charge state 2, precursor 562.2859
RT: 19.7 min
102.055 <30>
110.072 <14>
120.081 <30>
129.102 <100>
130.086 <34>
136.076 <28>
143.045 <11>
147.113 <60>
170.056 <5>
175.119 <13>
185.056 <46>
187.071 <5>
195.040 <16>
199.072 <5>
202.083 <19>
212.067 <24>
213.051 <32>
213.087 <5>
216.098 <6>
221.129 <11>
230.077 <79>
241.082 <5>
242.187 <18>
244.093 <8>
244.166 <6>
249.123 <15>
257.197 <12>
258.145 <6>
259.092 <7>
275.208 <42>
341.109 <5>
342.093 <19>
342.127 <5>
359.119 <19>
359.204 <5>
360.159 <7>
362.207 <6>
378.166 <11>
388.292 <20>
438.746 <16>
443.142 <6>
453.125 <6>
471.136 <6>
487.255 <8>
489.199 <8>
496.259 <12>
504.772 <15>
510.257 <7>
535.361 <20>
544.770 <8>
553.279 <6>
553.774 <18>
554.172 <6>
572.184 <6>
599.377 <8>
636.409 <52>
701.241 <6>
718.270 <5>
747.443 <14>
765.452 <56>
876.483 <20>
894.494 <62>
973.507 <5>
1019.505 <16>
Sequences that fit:
1. DNEETFLKK: almost certain, 99%
Elemental formula: C49H78N12O18; Calculated mass: 1122.5557 Da; Matched intensity: 78%; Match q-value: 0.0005; Source protein: Albumin (ALB, P02768); Residues: 153-161; Taxon: Homo sapiens
Peak annotations: 147.113 = y1 | 275.208 = y2 | 388.292 = y3 | 535.361 = y4 | 636.409 = y5 | 765.452 = y6 | 894.494 = y7 | 504.772 = y8^2 | 230.077 = b2 | 359.119 = b3 | 129.102 = y1-H2O | 130.086 = y1-NH3 | 257.197 = y2-H2O | 747.443 = y6-H2O | 876.483 = y7-H2O | 438.746 = y7-H2O^2 | 496.259 = y8-NH3^2 | 212.067 = b2-H2O | 213.051 = b2-NH3 | 341.109 = b3-H2O | 342.093 = b3-NH3 | 471.136 = b4-NH3 | 572.184 = b5-NH3 | 718.270 = b6-H2O | 202.083 = a2 | 553.279 = precursor-H2O^2 | 553.774 = precursor-NH3^2 | 216.098 = int(NE-CO) | 221.129 = int(TF-CO) | 241.082 = int(EE-H2O) | 242.187 = int(LK) | 244.093 = int(NE) | 249.123 = int(TF) | 259.092 = int(EE) | 362.207 = int(TFL) | 378.166 = int(ETF) | 102.055 = immonium E | 120.081 = immonium F

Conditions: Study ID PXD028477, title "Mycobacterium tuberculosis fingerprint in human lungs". Species listed for the study: Homo sapiens and Mycobacterium tuberculosis H37Rv. The protease used was trypsin. The experiment used Q Exactive HF-X as its mass spectrometer.